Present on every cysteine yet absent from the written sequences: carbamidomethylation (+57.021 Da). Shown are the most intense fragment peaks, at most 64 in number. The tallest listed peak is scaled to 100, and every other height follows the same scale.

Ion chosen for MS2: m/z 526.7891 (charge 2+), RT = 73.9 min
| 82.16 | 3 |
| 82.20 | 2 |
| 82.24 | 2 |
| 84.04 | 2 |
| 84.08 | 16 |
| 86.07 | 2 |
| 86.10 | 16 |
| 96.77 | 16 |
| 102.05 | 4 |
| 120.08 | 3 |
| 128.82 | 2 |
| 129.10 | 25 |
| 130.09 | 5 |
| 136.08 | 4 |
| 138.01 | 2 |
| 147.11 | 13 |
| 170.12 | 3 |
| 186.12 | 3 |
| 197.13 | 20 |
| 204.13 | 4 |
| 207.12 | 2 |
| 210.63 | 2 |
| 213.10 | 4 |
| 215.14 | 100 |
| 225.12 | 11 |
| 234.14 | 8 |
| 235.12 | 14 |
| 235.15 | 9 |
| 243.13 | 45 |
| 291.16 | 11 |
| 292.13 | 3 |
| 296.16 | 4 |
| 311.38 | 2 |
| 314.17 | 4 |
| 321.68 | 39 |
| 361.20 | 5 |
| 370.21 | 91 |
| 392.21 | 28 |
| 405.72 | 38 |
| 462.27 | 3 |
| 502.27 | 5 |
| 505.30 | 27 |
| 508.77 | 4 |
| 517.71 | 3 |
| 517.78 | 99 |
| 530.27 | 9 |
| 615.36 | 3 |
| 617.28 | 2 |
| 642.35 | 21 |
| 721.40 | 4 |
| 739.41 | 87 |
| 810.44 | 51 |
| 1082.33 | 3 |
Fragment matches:
m/z 147.11: y1
m/z 204.13: y2
m/z 291.16: y3
m/z 392.21: y4
m/z 505.30: y5
m/z 642.35: y6
m/z 321.68: y6 2+
m/z 739.41: y7
m/z 370.21: y7 2+
m/z 810.44: y8
m/z 405.72: y8 2+
m/z 462.27: y9 2+
m/z 243.13: b2
m/z 314.17: b3
m/z 129.10: y1-H2O
m/z 130.09: y1-NH3
m/z 186.12: y2-H2O
m/z 721.40: y7-H2O
m/z 361.20: y7-H2O 2+
m/z 225.12: b2-H2O
m/z 296.16: b3-H2O
m/z 530.27: b5-H2O
m/z 102.05: a1
m/z 215.14: a2
m/z 517.78: precursor-H2O 2+
m/z 207.12: internal PH-CO
m/z 235.12: internal PH
m/z 84.04: Imm-E-H2O
m/z 84.08: Imm-K-NH3
m/z 86.10: Imm-L/I
Top hit: EIAPHLTSGK, 0.99
Molecular formula: C46H77N13O15; Error: -2.4 ppm; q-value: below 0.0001

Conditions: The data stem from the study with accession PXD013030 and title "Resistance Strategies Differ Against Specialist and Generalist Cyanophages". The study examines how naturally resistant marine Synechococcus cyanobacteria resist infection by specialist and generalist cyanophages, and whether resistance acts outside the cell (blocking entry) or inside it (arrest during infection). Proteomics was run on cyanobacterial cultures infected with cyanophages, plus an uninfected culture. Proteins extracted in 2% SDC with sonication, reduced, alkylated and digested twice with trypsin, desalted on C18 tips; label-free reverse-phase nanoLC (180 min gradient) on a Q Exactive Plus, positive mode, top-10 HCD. Experimental condition: organism: Synechococcus; treatment: cyanophage infection. Protease for the digest: trypsin. Tandem mass spectra were obtained by HCD.